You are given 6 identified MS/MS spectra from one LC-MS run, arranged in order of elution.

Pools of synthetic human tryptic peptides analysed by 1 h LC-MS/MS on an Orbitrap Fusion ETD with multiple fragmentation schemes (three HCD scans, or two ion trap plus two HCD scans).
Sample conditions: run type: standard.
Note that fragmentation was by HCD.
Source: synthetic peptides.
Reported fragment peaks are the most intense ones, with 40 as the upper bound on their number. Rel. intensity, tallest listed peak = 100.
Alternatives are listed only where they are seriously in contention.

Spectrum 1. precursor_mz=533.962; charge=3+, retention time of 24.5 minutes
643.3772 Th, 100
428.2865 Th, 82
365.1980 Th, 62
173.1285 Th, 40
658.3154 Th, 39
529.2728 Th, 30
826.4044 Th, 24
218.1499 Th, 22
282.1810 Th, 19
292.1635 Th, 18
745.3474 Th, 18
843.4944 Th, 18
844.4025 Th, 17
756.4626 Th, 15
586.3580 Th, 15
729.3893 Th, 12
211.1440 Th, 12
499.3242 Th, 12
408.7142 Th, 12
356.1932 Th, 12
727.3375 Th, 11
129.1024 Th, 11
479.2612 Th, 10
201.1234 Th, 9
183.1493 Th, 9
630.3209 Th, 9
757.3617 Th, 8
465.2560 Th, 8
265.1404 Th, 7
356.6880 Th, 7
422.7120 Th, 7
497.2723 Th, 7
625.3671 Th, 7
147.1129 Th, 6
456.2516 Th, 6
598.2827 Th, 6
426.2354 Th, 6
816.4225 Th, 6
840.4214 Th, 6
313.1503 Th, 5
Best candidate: RKEDEVSIGSAPLAK
Probability correct: 99%
Matched intensity: 63%
Ion assignments: y1-H2O 129.1024, y1 147.1129, internal PL-CO 183.1493, y2-NH3 201.1234, internal PL 211.1440, y2 218.1499, b4++ 265.1404, internal APL 282.1810, internal GSAP 313.1503, b7++ 422.7120, y4 428.2865, y5 499.3242, b4 529.2728, y6 586.3580, y7-H2O 625.3671, a5 630.3209, y7 643.3772, b5 658.3154, y8 756.4626, b7-H2O 826.4044, y9 843.4944

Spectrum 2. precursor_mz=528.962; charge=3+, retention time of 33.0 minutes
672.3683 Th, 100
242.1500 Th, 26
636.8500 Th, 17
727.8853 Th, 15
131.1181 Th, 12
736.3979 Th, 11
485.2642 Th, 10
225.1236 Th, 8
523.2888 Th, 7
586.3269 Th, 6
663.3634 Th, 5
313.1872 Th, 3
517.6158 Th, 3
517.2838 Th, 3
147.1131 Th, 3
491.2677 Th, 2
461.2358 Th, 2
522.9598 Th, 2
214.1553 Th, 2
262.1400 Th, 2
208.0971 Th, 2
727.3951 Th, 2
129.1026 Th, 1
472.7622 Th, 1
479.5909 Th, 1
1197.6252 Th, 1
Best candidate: LQATLNVLRDGAADK
Probability correct: 99%
Matched intensity: 87%
Ion assignments: y1-H2O 129.1026, y1 147.1131, a2 214.1553, b2-NH3 225.1236, b2 242.1500, y2 262.1400, b3 313.1872, y5 461.2358, y9++ 472.7622, y14+++ 491.2677, p-H2O+++ 522.9598, p-NH3+++ 523.2888, y11++ 586.3269, y12++ 636.8500, y13-H2O++ 663.3634, y13++ 672.3683, y14-H2O++ 727.3951, y14-NH3++ 727.8853, y14++ 736.3979

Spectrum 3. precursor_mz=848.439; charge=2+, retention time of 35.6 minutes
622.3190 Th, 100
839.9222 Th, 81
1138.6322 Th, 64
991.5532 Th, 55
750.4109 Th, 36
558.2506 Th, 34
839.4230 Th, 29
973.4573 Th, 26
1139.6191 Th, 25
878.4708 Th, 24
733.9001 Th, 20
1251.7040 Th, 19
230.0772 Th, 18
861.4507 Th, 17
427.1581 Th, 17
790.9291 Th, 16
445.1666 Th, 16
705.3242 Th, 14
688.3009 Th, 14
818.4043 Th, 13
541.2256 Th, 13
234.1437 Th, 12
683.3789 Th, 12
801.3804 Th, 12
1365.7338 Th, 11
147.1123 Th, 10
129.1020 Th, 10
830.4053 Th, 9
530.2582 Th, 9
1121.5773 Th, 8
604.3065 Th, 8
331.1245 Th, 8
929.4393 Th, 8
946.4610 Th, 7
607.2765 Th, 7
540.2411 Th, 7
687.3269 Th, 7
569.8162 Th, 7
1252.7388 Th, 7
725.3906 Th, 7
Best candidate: DNTNLFLQKPGSFSK
Probability correct: 99%
Matched intensity: 89%
Ion assignments: y1-H2O 129.1020, y1 147.1123, b2 230.0772, y2 234.1437, b3 331.1245, b4-H2O 427.1581, b4 445.1666, a5 530.2582, b5-H2O 540.2411, b5-NH3 541.2256, b5 558.2506, y10++ 569.8162, y6-H2O 604.3065, y6 622.3190, y12++ 683.3789, b6-NH3 688.3009, b6 705.3242, y13-NH3++ 725.3906, y13++ 733.9001, y7 750.4109, y14++ 790.9291, b7-NH3 801.3804, b7 818.4043, p-H2O++ 839.4230, p-NH3++ 839.9222, y8-NH3 861.4507, y8 878.4708, b8-NH3 929.4393, b8 946.4610, y9 991.5532, y10 1138.6322, y11 1251.7040, y12 1365.7338

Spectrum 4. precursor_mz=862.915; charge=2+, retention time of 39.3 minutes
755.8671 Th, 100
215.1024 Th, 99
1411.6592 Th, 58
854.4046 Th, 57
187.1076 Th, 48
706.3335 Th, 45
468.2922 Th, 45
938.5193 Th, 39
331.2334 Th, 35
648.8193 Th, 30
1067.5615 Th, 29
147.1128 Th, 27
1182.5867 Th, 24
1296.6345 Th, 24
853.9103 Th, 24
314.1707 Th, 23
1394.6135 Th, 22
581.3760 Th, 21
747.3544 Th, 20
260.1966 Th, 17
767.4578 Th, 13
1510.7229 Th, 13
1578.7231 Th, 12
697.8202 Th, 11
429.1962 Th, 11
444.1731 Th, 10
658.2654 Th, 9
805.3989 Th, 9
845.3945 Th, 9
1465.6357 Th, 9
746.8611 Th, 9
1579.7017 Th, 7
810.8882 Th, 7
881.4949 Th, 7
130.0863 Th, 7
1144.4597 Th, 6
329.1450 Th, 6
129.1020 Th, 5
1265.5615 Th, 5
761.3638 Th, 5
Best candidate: DVVDNDEGNWLHAIK
Probability correct: 99%
Matched intensity: 94%
Ion assignments: y1-H2O 129.1020, y1-NH3 130.0863, y1 147.1128, a2 187.1076, b2 215.1024, y2 260.1966, b3 314.1707, internal VDN 329.1450, y3 331.2334, b4 429.1962, internal VDND 444.1731, y4 468.2922, y5 581.3760, y11++ 648.8193, b6 658.2654, y12-NH3++ 697.8202, y12++ 706.3335, y13-H2O++ 746.8611, y13-NH3++ 747.3544, y13++ 755.8671, y6 767.4578, y14++ 805.3989, p-H2O++ 853.9103, p-NH3++ 854.4046, y7 881.4949, y8 938.5193, y9 1067.5615, b10 1144.4597, y10 1182.5867, y11 1296.6345, y12 1411.6592, b13 1465.6357, y13 1510.7229, b14 1578.7231

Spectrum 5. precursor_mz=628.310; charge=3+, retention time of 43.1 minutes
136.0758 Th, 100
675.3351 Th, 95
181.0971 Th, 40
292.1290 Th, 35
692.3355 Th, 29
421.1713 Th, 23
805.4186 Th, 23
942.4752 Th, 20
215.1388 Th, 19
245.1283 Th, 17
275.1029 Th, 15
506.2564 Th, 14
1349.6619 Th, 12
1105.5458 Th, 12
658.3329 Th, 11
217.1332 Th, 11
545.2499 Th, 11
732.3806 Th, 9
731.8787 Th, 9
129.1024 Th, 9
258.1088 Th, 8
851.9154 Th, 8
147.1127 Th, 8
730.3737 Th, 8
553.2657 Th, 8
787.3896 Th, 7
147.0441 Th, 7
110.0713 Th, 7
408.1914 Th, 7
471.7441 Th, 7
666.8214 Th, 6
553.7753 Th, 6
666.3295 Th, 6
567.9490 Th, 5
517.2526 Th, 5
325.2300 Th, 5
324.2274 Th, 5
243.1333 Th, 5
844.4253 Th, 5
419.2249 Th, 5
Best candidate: YQEIPFYHIWSGSQK
Probability correct: 99%
Matched intensity: 85%
Ion assignments: imm H 110.0713, y1-H2O 129.1024, imm Y 136.0758, y1 147.1127, internal EI-CO 215.1388, internal PF-CO 217.1332, internal EI 243.1333, internal PF 245.1283, internal QE 258.1088, b2-NH3 275.1029, b2 292.1290, internal PFY 408.1914, y4 419.2249, b3 421.1713, y8++ 471.7441, y5 506.2564, internal PFYH 545.2499, internal PFYHI 658.3329, y11-H2O++ 666.3295, y11-NH3++ 666.8214, y11++ 675.3351, y6 692.3355, y12++ 731.8787, y12++ isotope 732.3806, y13-H2O++ 787.3896, y7 805.4186, y14-NH3++ 851.9154, y8 942.4752, y9 1105.5458, y11 1349.6619

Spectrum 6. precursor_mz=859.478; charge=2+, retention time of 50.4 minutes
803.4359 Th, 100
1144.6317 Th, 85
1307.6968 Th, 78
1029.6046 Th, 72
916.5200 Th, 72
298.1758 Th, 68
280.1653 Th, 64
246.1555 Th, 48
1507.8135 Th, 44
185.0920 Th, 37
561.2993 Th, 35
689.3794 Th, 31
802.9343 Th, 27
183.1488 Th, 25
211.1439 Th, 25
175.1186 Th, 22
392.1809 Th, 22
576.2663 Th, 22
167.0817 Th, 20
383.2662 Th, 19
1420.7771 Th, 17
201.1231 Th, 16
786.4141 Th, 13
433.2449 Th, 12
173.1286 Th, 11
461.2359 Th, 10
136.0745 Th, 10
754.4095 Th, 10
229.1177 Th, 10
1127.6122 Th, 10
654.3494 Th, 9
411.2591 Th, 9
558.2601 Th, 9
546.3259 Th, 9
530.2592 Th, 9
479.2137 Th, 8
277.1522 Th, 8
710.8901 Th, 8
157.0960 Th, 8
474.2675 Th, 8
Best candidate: LPSLYDLINKSVEAR
Probability correct: 99%
Matched intensity: 94%
Ion assignments: imm Y 136.0745, internal PS-CO 157.0960, internal PS-H2O 167.0817, internal SL-CO 173.1286, y1 175.1186, a2 183.1488, internal PS 185.0920, internal SL 201.1231, b2 211.1439, internal DL 229.1177, y2 246.1555, internal LY 277.1522, b3-H2O 280.1653, b3 298.1758, a4 383.2662, internal LYD 392.1809, b4 411.2591, internal PSLY 461.2359, y4 474.2675, internal SLYD 479.2137, y5 561.2993, internal PSLYD 576.2663, y11++ 654.3494, y12++ 710.8901, y13++ 754.4095, y7-NH3 786.4141, y14++ 802.9343, y7 803.4359, y8 916.5200, y9 1029.6046, y10-NH3 1127.6122, y10 1144.6317, y11 1307.6968, y12 1420.7771, y13 1507.8135